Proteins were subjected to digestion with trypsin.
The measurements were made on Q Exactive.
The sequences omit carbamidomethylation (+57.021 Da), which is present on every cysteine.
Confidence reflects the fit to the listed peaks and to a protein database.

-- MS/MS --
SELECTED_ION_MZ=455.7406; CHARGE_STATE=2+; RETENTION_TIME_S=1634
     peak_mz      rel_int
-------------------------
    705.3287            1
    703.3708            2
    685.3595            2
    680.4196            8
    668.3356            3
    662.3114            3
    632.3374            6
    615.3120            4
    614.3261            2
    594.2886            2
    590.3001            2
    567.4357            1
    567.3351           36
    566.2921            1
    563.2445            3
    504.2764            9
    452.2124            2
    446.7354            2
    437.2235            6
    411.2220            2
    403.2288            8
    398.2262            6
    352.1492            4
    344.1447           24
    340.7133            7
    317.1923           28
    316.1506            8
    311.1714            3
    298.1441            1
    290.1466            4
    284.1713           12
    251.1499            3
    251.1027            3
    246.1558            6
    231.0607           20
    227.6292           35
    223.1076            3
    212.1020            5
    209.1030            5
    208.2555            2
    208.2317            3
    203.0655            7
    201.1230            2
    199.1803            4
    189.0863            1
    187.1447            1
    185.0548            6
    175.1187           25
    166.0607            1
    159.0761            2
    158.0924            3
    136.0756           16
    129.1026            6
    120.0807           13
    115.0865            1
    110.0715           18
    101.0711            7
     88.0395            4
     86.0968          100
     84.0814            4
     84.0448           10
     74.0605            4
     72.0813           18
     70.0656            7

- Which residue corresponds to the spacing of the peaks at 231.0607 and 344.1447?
  The observed gap, 113.0840, agrees with the residue mass of leucine or isoleucine (L/I), 113.0841.

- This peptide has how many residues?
  8 residues long.

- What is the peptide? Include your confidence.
  DDLIHAAR
Confidence in the match: secure, 99%
Also possible: -

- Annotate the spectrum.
  L/I immonium 86.0968, a1 88.0395, H immonium 110.0715, y1-NH3 158.0924, y1 175.1187, a2 203.0655, int(HA) 209.1030, y4++ 227.6292, b2 231.0607, y2 246.1558, int(IH) 251.1499, y5++ 284.1713, a3 316.1506, y3 317.1923, y6++ 340.7133, b3 344.1447, y7++ 398.2262, y4-NH3 437.2235, p-H2O++ 446.7354, a5 566.2921, y5 567.3351, b5 594.2886, y6 680.4196

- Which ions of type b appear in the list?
  b2, b3 and b5.

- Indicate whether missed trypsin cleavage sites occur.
  None.

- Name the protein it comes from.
  Cell division initiation protein (RAM_09100, A0A9R0NTF3), residues 60 to 67.

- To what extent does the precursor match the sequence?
  Compared with the calculated m/z (455.7407), the error amounts to -0.2 ppm.